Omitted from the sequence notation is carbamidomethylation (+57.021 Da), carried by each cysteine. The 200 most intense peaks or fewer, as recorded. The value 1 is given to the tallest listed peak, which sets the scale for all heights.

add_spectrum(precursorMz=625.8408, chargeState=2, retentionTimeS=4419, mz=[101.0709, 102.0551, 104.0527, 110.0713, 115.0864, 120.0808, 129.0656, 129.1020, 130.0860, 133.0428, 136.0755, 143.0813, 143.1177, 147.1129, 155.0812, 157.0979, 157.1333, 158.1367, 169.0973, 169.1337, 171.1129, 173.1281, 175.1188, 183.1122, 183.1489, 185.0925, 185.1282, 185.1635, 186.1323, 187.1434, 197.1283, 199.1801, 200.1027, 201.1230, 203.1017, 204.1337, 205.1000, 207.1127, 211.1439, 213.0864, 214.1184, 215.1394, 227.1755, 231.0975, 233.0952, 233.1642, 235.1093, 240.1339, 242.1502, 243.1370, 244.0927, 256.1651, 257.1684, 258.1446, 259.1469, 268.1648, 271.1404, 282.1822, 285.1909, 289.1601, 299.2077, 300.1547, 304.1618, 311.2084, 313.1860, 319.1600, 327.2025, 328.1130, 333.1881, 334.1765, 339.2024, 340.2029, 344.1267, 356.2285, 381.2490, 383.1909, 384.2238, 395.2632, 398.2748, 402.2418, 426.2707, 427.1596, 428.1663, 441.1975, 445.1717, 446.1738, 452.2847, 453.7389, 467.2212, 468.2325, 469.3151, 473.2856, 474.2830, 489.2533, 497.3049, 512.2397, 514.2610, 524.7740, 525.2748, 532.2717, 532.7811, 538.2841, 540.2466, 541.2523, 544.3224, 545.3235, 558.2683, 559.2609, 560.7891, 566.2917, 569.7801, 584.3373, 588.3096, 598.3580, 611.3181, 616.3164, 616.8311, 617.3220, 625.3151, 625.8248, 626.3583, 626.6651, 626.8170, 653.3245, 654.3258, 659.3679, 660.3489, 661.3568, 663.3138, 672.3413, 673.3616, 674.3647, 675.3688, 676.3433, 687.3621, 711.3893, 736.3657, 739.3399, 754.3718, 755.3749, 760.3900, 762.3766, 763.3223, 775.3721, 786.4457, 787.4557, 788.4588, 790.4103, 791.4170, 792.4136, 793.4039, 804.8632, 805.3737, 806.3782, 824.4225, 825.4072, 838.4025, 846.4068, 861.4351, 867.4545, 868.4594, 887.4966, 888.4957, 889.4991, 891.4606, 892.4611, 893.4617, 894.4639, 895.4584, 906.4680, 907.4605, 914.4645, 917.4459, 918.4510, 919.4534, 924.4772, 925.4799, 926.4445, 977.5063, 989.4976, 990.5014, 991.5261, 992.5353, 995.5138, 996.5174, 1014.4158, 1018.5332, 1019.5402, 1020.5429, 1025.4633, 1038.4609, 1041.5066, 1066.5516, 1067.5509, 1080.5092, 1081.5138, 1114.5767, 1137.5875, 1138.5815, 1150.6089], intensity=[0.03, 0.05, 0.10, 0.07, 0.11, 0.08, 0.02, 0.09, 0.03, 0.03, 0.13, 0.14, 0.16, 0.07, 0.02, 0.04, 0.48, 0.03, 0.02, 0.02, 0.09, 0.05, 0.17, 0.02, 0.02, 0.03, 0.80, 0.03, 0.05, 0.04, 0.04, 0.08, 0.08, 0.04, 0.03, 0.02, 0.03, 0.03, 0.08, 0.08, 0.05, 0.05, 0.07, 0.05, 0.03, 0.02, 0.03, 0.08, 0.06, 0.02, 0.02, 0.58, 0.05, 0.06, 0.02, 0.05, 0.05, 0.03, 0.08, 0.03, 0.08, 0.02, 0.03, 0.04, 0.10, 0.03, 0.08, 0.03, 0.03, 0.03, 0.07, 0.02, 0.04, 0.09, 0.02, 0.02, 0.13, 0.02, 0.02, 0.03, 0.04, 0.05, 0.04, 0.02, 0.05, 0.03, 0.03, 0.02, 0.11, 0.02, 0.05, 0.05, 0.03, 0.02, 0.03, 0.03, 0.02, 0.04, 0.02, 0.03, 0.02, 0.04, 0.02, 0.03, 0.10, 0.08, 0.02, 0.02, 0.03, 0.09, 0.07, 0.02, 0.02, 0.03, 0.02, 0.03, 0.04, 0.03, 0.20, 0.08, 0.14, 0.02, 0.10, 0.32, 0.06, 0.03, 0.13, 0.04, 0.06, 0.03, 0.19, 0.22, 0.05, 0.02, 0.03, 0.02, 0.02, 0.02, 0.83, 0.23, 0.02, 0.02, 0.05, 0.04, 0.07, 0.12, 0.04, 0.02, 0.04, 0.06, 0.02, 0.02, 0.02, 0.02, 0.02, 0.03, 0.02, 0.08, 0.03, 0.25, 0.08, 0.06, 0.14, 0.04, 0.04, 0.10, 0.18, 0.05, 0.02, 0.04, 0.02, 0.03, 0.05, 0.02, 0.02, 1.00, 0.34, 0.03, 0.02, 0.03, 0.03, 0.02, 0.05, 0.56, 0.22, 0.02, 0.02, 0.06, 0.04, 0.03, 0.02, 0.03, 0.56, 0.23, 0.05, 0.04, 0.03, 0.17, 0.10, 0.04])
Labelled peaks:
175.1188 y1 +R
304.1618 y2 +E
467.2212 y3 +Y
566.2917 y4 +V
653.3245 y5 +S
754.3718 y6 +T
867.4545 y7 +L
924.4772 y8 +G
995.5138 y9 +A
1066.5516 y10 +A
1137.5875 y11 +A
185.1282 b2 +LA
256.1651 b3 +A
327.2025 b4 +A
384.2238 b5 +G
497.3049 b6 +L
598.3580 b7 +T
736.3657 y6-H2O
906.4680 y8-H2O
453.7389 y8-H2O^2
977.5063 y9-H2O
489.2533 y9-H2O^2
524.7740 y10-H2O^2
560.7891 y11-NH3^2
157.1333 a2
299.2077 a4
356.2285 a5
469.3151 a6
616.8311 p-H2O^2
101.0709 internal-AG-CO
115.0864 internal-AA-CO
129.0656 internal-AG
143.0813 internal-AA
143.1177 internal-GL-CO
171.1129 internal-GL
187.1434 internal-LT-CO
197.1283 internal-LT-H2O
200.1027 internal-AAG
214.1184 internal-AAA
215.1394 internal-LT
242.1502 internal-AGL
271.1404 internal-AAAG
313.1860 internal-AAGL
102.0551 imm E
136.0755 imm Y
158.1367 a2 iso1
186.1323 b2 iso1
257.1684 b3 iso1
525.2748 y10-H2O^2 iso1
654.3258 y5 iso1
755.3749 y6 iso1
868.4594 y7 iso1
925.4799 y8 iso1
996.5174 y9 iso1
1067.5509 y10 iso1
1138.5815 y11 iso1
Ranking: {"LAAAGLTSVYER": "confident"}
Molecular formula: C55H91N15O18
Theoretical neutral mass: 1249.6667 Da
Backbone bonds with an ion: 11 of 11
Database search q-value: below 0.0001
Observed mass: 1249.667 Da
Residues whose order the peaks leave open: none
Probable co-eluting peptide: ETMTIEAAINR (2+, m/z 624.82): b2 231.0975, y2 289.1601, y4 473.2856, y5 544.3224, y6 673.3616, y7 786.4457, y8 887.4966, y9 1018.5332

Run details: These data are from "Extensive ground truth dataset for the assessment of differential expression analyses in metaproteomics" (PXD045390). Cleavage enzyme: trypsin. Note that the data were acquired on Orbitrap Exploris 480 with HCD fragmentation.